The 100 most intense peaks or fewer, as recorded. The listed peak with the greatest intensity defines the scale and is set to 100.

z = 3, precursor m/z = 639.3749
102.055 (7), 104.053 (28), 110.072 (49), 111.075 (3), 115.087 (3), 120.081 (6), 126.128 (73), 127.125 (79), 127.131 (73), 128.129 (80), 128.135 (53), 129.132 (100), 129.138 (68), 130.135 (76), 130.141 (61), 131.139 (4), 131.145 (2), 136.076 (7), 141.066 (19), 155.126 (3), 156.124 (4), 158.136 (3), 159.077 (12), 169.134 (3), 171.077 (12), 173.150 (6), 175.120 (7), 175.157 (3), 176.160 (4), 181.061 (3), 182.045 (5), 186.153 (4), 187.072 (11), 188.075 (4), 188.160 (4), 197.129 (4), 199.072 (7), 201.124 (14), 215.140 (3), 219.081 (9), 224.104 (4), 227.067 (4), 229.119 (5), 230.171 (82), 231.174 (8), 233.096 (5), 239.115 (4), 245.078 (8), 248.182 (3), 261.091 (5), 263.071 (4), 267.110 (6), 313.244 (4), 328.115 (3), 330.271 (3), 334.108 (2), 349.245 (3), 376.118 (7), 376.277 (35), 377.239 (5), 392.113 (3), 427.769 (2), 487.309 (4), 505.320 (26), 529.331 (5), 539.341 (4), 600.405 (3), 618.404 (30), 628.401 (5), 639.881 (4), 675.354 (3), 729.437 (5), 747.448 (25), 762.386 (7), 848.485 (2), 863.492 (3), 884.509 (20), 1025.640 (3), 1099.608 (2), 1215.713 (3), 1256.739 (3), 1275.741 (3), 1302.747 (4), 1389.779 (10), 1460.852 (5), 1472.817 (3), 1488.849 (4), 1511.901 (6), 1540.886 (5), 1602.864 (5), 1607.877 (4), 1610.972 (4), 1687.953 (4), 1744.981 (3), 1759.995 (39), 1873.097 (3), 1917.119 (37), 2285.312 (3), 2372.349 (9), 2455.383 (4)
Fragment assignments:
376.277  y1+ +K[+229.1629]
539.341  y2+ +Y
1025.640  y4+ +K[+229.1629]E
377.239  b1+ +[+229.1629]-F
349.245  a1+
102.055  immonium E
120.081  immonium F
136.076  immonium Y
230.171  tag ion
126.128  reporter ion
127.125  reporter ion
127.131  reporter ion
128.129  reporter ion
128.135  reporter ion
129.132  reporter ion
129.138  reporter ion
130.135  reporter ion
130.141  reporter ion
131.139  reporter ion
131.145  reporter ion
231.174  tag ion isotope
Assignment: [+229.1629]-FNGITEK[+229.1629]EYK[+229.1629]
Conf.: 0.90
Calculated mass: 1915.1023 Da
Precursor mass error: +0.3 ppm
Explained intensity: 58%
Cleavages seen: 4 of 9
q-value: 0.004
Source protein: Ubiquitin carboxyl-terminal hydrolase 39 (USP39, Q53GS9)
Protein positions: 422-431
Neutral mass: 1915.103 Da
Order not shown by the fragments: N2-E6, K7-E8

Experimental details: The sample was taken from Homo sapiens. Sample details: strain: iPSC line with NKX2-1 GFP and SFTPC tdTomato reporters; material: iPSC-derived alveolar epithelial type 2 cells; genotype: doxycycline-inducible KRAS G12D in AAVS1; extract: whole proteome; tmt mix: doxycycline vs vehicle. Proteolysis: trypsin. The instrument was Q Exactive HF-X. Fragments with a clear isotope pattern were recalculated as singly charged ions.